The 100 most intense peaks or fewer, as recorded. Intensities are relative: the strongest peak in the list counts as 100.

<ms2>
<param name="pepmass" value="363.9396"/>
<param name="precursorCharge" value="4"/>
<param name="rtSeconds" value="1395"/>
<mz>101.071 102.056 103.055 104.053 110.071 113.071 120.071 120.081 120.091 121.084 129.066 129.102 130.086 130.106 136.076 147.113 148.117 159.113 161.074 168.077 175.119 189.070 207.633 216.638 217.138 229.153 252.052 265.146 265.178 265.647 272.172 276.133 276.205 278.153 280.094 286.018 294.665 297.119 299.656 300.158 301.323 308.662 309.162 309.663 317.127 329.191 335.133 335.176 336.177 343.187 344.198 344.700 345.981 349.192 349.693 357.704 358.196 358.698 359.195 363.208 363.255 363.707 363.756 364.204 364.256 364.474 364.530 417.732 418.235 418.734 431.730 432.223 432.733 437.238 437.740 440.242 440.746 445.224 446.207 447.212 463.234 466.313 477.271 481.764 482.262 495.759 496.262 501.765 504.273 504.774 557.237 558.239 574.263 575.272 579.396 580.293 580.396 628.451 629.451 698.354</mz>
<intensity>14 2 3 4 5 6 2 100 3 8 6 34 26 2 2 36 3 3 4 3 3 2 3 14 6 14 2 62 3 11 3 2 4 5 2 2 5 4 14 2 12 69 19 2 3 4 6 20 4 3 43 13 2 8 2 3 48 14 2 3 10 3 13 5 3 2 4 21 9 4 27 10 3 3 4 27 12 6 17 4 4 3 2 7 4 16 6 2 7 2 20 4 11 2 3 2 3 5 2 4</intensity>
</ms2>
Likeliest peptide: TRRN(+0.98)SVFQQGMK (98%)
Modifications: deamidation on N4
Elemental formula: C60H101N21O19S
Cleavages seen: 9 of 11
Assigned peaks: 147.113 = y1, 278.153 = y2, 335.176 = y3, 463.234 = y4, 207.633 = b3++, 265.146 = b4++, 308.662 = b5++, 358.196 = b6++, 431.730 = b7++, 495.759 = b8++, 129.102 = y1-H2O, 130.086 = y1-NH3, 445.224 = y4-H2O, 446.207 = y4-NH3, 574.263 = y5-NH3, 299.656 = b5-H2O++, 698.354 = b6-NH3, 349.192 = b6-H2O++, 161.074 = internal GM-CO, 189.070 = internal GM, 276.133 = internal FQ, 317.127 = internal QGM, 101.071 = Q immonium, 104.053 = M immonium, 120.081 = F immonium, 121.084 = F immonium 13C, 130.106 = y1-H2O 13C, 148.117 = y1 13C, 265.647 = b4++ 13C, 300.158 = b5-H2O++ 13C, 309.162 = b5++ 13C, 309.663 = b5++ 13C2, 336.177 = y3 13C, 349.693 = b6-H2O++ 13C, 358.698 = b6++ 13C, 447.212 = y4-NH3 13C, 496.262 = b8++ 13C, 575.272 = y5-NH3 13C

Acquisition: The sample under study is from Mus musculus. Experimental condition: strain: C57BL/10J; extract: SDS lysate, MED FASP LysC and trypsin digest. Digested with trypsin. Instrument: Q Exactive HF (fragmentation by HCD).